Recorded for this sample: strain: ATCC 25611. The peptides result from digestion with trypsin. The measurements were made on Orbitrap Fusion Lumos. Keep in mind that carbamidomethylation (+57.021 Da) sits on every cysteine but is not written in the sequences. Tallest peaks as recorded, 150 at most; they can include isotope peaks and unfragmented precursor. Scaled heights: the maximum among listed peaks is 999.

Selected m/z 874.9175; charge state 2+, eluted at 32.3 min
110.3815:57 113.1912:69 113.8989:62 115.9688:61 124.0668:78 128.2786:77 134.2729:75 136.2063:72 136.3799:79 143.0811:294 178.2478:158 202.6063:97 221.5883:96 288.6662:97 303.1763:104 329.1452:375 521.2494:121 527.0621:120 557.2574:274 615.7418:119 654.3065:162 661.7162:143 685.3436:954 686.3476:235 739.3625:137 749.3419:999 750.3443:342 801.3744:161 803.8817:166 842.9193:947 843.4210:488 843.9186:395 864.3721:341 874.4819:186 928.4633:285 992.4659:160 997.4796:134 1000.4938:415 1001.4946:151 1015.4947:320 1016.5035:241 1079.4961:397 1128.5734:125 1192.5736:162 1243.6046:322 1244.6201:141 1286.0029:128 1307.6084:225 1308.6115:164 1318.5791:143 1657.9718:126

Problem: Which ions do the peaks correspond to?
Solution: 303.18 = y(2), 521.25 = y(4), 749.34 = y(6), 864.37 = y(7), 992.47 = y(8), 1079.50 = y(9), 1192.57 = y(10), 1307.61 = y(11), 654.31 = y(11)++, 739.36 = y(13)++, 803.88 = y(14)++, 143.08 = b(2), 329.15 = b(4), 557.26 = b(6), 1000.49 = b(10), 685.34 = y(6)-CH4SO, 928.46 = y(8)-CH4SO, 1015.49 = y(9)-CH4SO, 1243.60 = y(11)-CH4SO, 842.92 = p-CH4SO++, 686.35 = y(6)-CH4SO iso1, 750.34 = y(6) iso1, 843.42 = p-CH4SO++ iso1, 843.92 = p-CH4SO++ iso2, 1001.49 = b(10) iso1, 1016.50 = y(9)-CH4SO iso1, 1308.61 = y(11) iso1

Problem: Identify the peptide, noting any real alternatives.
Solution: AAEGIDLSKDPMAM[Oxidation]QR
Confidence: 95%